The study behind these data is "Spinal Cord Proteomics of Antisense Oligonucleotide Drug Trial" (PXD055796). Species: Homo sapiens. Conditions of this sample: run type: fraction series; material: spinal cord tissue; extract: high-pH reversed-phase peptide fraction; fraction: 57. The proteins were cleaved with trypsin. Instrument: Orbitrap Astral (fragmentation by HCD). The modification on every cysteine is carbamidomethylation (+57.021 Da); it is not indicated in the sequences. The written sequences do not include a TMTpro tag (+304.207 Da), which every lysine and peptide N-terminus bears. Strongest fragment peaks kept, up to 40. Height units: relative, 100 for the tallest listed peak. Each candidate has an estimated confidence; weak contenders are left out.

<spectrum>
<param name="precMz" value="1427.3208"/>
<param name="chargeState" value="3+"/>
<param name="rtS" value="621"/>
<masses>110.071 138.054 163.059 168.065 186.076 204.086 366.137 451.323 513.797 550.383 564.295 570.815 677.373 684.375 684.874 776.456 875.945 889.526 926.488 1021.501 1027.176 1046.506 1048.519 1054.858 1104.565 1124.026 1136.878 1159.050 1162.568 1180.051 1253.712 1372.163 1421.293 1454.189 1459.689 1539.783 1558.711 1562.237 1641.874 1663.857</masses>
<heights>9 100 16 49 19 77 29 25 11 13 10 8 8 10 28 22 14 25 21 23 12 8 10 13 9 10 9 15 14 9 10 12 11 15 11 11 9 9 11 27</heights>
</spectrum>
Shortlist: unknown
Observed mass: 4278.941 Da